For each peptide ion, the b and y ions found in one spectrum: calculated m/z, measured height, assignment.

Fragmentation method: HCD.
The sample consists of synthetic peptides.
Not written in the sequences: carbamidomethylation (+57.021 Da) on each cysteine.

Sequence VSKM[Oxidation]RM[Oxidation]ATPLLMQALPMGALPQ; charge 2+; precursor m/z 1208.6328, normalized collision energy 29
244.129|1000 y2
1087.072|640 b20^2
713.365|540 y7
1703.901|400 b15
1030.530|380 b19^2
852.454|370 b15^2
795.912|250 b14^2
357.213|140 y3
937.459|130 b8
147.076|110 y1
995.011|110 b18^2
966.501|90 b17^2
1260.680|80 b11
1391.721|80 b12
826.449|70 y8
1147.596|70 b10
1590.816|70 b14
1519.779|60 b13
696.364|40 b12^2
900.980|40 b16^2
760.393|30 b13^2

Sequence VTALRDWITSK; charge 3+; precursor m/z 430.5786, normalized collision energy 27
595.830|1000 y10^2
545.306|680 y9^2
234.145|100 y2
335.193|100 y3
201.123|80 b2
509.788|70 y8^2
147.113|50 y1
634.356|30 y5
448.277|10 y4

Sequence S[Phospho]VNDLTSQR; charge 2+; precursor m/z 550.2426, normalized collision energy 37
491.257|1000 y4
604.341|770 y5
833.411|770 y7
719.368|730 y6
390.210|470 y3
175.119|340 y1
303.178|80 y2
932.480|40 y8
267.074|20 b2

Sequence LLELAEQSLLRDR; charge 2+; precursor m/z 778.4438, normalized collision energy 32
175.119|1000 y1
600.838|610 y10^2
356.218|580 b3
1381.769|550 b12
227.175|520 b2
444.257|380 y7^2
665.360|270 y11^2
721.902|170 y12^2
290.146|140 y2
544.296|110 y9^2
887.506|90 y7
469.302|80 b4
1087.585|80 y9
540.339|70 b5
669.382|60 b6
759.447|60 y6
1266.742|60 b11
1016.548|50 y8
508.778|40 y8^2
1329.712|40 y11
559.331|30 y4
672.415|30 y5
797.440|30 b7
1200.670|30 y10
446.247|20 y3
884.472|20 b8
380.227|10 y6^2

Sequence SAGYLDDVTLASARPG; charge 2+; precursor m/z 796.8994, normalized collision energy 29
772.431|1000 y8
1101.553|1000 y11
1214.638|660 y12
558.299|600 y6
487.262|540 y5
216.098|380 b3
379.161|380 b4
986.527|380 y10
671.383|370 y7
871.500|310 y9
173.092|190 y2
159.076|160 b2
400.230|140 y4
492.245|140 b5
329.193|120 y3
722.299|70 b7
1434.722|70 y14
607.272|60 b6
1420.707|60 b14
821.368|50 b8
1377.701|40 y13
710.857|20 b14^2
922.415|20 b9
1035.499|10 b10
1106.536|10 b11

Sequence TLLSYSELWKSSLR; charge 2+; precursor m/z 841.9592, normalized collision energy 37
215.139|1000 b2
1355.695|690 y11
1105.600|630 y9
776.441|460 y6
889.525|370 y7
462.267|300 y4
590.362|300 y5
1268.663|280 y10
1468.779|280 y12
1018.568|240 y8
175.119|210 y1
328.223|120 b3
678.351|100 y11^2
734.893|60 y12^2
415.255|50 b4
553.304|50 y9^2
634.835|50 y10^2
288.203|30 y2
509.788|30 y8^2
1581.864|30 y13

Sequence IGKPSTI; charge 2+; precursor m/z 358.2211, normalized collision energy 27
602.351|1000 y6
417.234|460 y4
584.340|180 b6
132.102|140 y1
545.329|80 y5
233.150|50 y2
171.113|20 b2
299.208|20 b3
320.182|20 y3

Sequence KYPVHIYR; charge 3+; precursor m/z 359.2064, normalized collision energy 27
392.727|1000 y6^2
451.266|970 y3
294.666|830 y4^2
588.325|800 y4
338.182|550 y2
474.259|430 y7^2
687.394|330 y5
344.200|200 y5^2
175.119|180 y1
488.287|150 b4
784.446|130 y6
313.176|50 b5^2
292.166|40 b2
625.346|40 b5

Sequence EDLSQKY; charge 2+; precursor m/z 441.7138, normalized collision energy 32
310.176|1000 y2
525.267|900 y4
182.081|430 y1
245.077|380 b2
638.351|210 y5
438.235|120 y3
753.378|90 y6
319.679|40 y5^2
358.161|40 b3
263.137|30 y4^2